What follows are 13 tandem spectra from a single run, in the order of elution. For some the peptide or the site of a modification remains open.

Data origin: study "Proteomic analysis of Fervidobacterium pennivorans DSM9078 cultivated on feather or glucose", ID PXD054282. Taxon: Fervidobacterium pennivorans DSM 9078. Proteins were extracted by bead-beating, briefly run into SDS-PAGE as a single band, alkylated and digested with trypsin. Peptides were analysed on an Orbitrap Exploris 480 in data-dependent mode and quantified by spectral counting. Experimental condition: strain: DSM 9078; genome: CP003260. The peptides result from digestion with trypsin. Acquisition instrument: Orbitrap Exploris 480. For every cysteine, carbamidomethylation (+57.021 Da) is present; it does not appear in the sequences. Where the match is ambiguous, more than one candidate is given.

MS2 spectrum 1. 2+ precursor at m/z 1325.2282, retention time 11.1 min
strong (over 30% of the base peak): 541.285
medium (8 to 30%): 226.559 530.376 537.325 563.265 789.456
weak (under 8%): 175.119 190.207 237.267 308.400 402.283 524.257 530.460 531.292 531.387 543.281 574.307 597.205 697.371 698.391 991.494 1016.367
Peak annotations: none
Assignment: unassigned
Measured neutral mass: 2648.442 Da

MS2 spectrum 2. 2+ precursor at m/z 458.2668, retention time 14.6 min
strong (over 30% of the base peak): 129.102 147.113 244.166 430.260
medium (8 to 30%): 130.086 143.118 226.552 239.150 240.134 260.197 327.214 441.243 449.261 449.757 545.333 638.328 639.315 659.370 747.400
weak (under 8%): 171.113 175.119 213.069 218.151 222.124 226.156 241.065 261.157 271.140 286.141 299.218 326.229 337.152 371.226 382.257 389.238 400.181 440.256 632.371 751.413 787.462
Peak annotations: 147.113 y1 +K, 260.197 y2 +I, 389.238 y3 +E, 545.333 y5 +GV, 659.370 y6 +N, 787.462 y7 +K, 129.102 y1-H2O, 130.086 y1-NH3, 371.226 y3-H2O, 239.150 b2-H2O, 240.134 b2-NH3, 638.328 b6-H2O, 639.315 b6-NH3, 751.413 b7-H2O, 449.261 parent-H2O++, 449.757 parent-NH3++, 271.140 internal-NGV, 286.141 internal-GVE, 400.181 internal-NGVE
Assignment: QKNGVEIK
Posterior probability: 0.98
Mods: none
Chemical formula: C39H70N12O13
Bond coverage: 6 of 7
Measured neutral mass: 914.519 Da

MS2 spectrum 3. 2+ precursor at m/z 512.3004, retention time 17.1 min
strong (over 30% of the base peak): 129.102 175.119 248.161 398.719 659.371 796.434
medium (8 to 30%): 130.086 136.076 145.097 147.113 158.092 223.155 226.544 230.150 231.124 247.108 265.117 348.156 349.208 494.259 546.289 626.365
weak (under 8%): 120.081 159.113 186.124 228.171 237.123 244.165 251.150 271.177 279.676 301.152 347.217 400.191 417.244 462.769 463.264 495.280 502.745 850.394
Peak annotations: 175.119 y1 +R, 417.244 y3 +IE, 546.289 y4 +E, 659.371 y5 +I, 796.434 y6 +H, 398.719 y6++, 462.769 y7++ +K, 228.171 b2 +VK, 158.092 y1-NH3, 347.217 b3-H2O
Assignment: VKHIEIER
Posterior probability: 0.98
Mods: none
Chemical formula: C45H78N14O13
Bond coverage: 6 of 7
Measured neutral mass: 1022.586 Da

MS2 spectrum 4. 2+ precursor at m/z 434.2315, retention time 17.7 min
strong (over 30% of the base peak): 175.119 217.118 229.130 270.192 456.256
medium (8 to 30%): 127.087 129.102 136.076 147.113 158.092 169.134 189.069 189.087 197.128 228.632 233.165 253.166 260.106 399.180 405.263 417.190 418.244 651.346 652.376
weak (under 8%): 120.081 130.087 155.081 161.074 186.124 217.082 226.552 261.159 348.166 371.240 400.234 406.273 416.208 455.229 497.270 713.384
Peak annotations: none
Assignment: no confident match
Measured neutral mass: 866.448 Da

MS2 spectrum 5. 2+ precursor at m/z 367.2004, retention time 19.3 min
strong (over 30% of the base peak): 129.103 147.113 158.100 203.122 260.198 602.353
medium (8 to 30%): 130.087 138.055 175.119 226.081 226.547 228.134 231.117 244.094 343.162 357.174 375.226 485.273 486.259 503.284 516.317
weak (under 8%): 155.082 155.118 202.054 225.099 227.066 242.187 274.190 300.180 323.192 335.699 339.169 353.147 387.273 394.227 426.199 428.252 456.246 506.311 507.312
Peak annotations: none
Assignment: none found
Measured neutral mass: 732.386 Da

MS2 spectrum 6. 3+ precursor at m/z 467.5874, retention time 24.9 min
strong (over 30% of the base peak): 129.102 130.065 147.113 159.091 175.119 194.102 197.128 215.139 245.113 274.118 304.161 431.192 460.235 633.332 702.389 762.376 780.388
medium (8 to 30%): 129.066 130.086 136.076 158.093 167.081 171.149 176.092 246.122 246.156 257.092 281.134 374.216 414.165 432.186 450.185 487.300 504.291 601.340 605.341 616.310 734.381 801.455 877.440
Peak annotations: 175.119 y1 +R, 246.156 y2 +A, 374.216 y3 +Q, 487.300 y4 +I, 601.340 y5 +N, 702.389 y6 +T, 801.455 y7 +V, 158.093 y1-NH3, 215.139 a2
Assignment: EIDNKVTNIQAR
Posterior probability: 0.98
Mods: none
Chemical formula: C58H101N19O21
Bond coverage: 7 of 11
Measured neutral mass: 1399.740 Da

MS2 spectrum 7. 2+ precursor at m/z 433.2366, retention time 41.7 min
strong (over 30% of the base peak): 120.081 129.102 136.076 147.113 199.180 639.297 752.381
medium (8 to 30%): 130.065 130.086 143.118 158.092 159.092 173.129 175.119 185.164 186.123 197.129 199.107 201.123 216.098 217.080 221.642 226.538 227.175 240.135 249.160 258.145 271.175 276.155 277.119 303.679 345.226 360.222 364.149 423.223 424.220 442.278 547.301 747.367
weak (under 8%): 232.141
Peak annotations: 147.113 y1 +K, 276.155 y2 +E, 423.223 y3 +F, 639.297 y5 +SE, 752.381 y6 +L, 227.175 b2 +LL, 129.102 y1-H2O, 130.086 y1-NH3, 258.145 y2-H2O, 199.180 a2, 173.129 internal-LS-CO, 201.123 internal-LS, 217.080 internal-SE, 277.119 internal-EF, 364.149 internal-SEF, 120.081 F immonium
Assignment: LLSEFEK
Posterior probability: 0.65
Runners-up: LISEFEK - 0.20
Measured neutral mass: 864.459 Da

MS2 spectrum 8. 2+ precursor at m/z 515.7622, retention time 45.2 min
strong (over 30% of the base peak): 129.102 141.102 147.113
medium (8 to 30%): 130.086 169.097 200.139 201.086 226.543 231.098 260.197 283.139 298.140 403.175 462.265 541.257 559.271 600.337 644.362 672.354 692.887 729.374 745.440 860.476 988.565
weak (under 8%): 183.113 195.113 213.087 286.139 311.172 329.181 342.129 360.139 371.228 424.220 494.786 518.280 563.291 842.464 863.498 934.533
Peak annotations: 672.354 y6, 729.374 y7 +G
Assignment: LGMGPMATPR
Posterior probability: 0.60
Measured neutral mass: 1029.510 Da

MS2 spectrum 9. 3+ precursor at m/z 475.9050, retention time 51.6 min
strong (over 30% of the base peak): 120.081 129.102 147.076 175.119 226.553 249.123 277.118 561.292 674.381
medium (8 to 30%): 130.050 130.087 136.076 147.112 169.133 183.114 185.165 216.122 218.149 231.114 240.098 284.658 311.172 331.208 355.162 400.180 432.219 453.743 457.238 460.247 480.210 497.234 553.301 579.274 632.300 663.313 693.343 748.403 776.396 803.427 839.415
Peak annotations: 175.119 y1 +R, 432.219 y3 +QE, 632.300 y5 +AE, 277.118 b2 +EF, 663.313 b5-H2O, 776.396 b6-H2O, 249.123 a2, 120.081 F immonium
Assignment: EFFKELAEQER
Posterior probability: 0.60
Measured neutral mass: 1424.693 Da

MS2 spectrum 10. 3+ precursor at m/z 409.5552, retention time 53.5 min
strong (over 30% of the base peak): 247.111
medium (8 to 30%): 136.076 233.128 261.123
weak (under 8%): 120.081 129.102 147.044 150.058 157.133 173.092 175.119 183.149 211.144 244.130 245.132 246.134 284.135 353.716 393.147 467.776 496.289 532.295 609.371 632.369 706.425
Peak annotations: 175.119 y1 +R, 467.776 y7++, 532.295 y8++ +E, 136.076 Y immonium
Assignment: YEVLRDYLR
Posterior probability: 0.70
Measured neutral mass: 1225.644 Da

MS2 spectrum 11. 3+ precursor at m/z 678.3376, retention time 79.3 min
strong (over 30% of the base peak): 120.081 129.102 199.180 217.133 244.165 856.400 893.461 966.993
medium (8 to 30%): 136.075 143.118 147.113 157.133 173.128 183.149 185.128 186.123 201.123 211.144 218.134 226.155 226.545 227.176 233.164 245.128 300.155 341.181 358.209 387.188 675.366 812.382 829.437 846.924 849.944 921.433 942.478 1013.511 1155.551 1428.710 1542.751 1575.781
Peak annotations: 147.113 y1 +K, 675.366 y7, 921.433 y9 +DM, 942.478 b8, 1013.511 b9 +A, 129.102 y1-H2O, 201.123 y2-NH3, 233.164 a2, 120.081 F immonium, 136.075 Y immonium
Assignment: LFDKYGAFAVDMDSAAIAK
Posterior probability: 0.90
Mods: none
Chemical formula: C93H141N21O28S
Bond coverage: 5 of 18
Measured neutral mass: 2031.991 Da

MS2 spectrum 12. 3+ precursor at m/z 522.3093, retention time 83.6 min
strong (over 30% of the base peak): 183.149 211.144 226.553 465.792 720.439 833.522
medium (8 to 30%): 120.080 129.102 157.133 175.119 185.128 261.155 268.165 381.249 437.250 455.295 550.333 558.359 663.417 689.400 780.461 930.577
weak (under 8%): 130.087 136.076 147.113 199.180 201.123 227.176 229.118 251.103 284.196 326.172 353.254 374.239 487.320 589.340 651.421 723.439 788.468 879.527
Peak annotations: 147.113 y1 +K, 589.340 y5, 185.128 b2 +LA, 129.102 y1-H2O, 130.087 y1-NH3, 157.133 a2
Assignment: LALLESIVHPTMLK
Posterior probability: 0.45
Measured neutral mass: 1563.906 Da
Probable co-eluting peptide: LPLGLLYVR [z=2] - 175.119 y1, 211.144 b2, 381.249 b4, 437.250 y3, 550.333 y4, 663.417 y5, 720.439 y6, 833.522 y7, 930.577 y8

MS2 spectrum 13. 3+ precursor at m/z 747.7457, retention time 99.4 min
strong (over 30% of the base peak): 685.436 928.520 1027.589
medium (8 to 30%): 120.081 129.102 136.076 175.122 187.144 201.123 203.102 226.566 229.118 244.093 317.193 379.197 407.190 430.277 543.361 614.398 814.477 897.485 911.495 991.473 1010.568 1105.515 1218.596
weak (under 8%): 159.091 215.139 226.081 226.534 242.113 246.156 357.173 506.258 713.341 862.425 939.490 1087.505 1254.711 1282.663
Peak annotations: 175.122 y1 +R, 897.485 y8, 1010.568 y9 +L, 229.118 b2 +ID, 201.123 a2, 120.081 F immonium
Assignment: IDEGVLSTVAFVLAQSVSLHR
Posterior probability: 0.60
Measured neutral mass: 2240.215 Da